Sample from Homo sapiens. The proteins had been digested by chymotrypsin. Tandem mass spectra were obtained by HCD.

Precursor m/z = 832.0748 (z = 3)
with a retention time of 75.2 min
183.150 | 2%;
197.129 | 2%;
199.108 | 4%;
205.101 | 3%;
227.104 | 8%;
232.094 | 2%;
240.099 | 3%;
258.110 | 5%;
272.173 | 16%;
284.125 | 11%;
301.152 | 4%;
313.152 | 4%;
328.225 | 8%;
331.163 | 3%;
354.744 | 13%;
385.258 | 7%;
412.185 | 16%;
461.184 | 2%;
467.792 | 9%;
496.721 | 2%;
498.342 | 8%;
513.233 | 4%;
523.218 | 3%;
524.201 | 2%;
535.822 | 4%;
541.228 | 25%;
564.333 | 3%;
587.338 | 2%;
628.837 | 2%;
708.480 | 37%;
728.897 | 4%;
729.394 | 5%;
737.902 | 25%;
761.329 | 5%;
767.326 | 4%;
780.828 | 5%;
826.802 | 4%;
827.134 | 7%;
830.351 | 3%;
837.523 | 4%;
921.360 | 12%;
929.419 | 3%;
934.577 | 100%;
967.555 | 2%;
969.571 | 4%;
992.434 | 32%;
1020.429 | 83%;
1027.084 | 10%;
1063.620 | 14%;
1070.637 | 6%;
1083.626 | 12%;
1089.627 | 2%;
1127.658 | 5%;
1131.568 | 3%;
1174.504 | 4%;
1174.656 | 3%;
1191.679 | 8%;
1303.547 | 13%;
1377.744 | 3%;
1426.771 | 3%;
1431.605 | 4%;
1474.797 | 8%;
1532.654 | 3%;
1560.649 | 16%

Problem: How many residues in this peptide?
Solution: The peptide has 22 residues.

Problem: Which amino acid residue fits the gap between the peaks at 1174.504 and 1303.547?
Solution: It works out to 129.043, which fits glutamate (E) (residue mass 129.043).

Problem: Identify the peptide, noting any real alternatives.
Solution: TMADRGEC[Carbamidomethyl]VPGEQEPEPILIPR
Probability: 99%

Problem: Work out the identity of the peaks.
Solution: 272.173 -> y2 +PR; 385.258 -> y3 +I; 498.342 -> y4 +L; 708.480 -> y6 +PI; 354.744 -> y6++; 837.523 -> y7 +E; 934.577 -> y8 +P; 467.792 -> y8++; 1063.620 -> y9 +E; 1191.679 -> y10 +Q; 1377.744 -> y12 +GE; 1474.797 -> y13 +P; 737.902 -> y13++; 1131.568 -> y20++; 761.329 -> b7; 921.360 -> b8 +C[Carbamidomethyl]; 461.184 -> b8++; 1020.429 -> b9 +V; 1174.504 -> b11 +PG; 1303.547 -> b12 +E; 1431.605 -> b13 +Q; 1560.649 -> b14 +E; 780.828 -> b14++; 1174.656 -> y10-NH3; 587.338 -> y10-H2O++; 728.897 -> y13-H2O++; 729.394 -> y13-NH3++; 205.101 -> a2; 992.434 -> a9; 1532.654 -> a14; 197.129 -> int(VP); 199.108 -> int(EP-CO); 227.104 -> int(EP); 240.099 -> int(EQ-H2O); 258.110 -> int(EQ); 284.125 -> int(PGE); 412.185 -> int(PGEQ); 541.228 -> int(PGEQE)

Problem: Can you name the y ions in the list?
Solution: y2, y3, y4, y6, y7, y8, y9, y10, y12, y13 and y20.

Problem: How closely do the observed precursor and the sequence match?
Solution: The theoretical value, m/z 832.0737, yields a relative error of +1.4 ppm.

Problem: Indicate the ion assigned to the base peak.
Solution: m/z 934.577 is identified as y8, representing the last 8 residues (PEPILIPR), charge 1+.

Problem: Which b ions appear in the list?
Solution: b7, b8, b9, b11, b12, b13 and b14.